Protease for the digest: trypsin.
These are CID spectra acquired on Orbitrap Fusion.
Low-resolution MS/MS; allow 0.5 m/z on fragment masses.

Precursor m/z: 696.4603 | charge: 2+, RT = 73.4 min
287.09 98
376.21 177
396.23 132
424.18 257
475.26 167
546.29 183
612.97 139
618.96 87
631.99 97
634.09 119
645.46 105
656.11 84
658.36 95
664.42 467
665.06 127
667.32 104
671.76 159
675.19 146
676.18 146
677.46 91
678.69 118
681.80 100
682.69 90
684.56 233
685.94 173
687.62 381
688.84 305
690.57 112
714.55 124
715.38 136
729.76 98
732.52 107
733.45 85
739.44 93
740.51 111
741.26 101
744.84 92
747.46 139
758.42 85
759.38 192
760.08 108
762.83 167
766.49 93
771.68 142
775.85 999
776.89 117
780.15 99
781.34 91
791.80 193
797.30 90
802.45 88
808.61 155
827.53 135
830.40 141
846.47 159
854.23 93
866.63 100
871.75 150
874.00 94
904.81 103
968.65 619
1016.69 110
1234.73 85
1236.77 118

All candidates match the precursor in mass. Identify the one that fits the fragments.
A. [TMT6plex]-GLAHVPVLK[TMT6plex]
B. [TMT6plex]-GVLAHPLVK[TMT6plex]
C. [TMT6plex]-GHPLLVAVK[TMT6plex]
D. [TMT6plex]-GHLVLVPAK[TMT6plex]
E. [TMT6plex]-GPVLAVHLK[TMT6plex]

C, which is [TMT6plex]-GHPLLVAVK[TMT6plex].

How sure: 0.99
Matched peaks:
- b1, 287.09
- y1, 376.21
- a2, 396.23
- b2, 424.18
- y2, 475.26
- y3, 546.29
- y4, 645.46
- precursor-H2O++, 687.62
- b5, 747.46
- y5, 758.42
- b6, 846.47
- y7, 968.65
- b8, 1016.69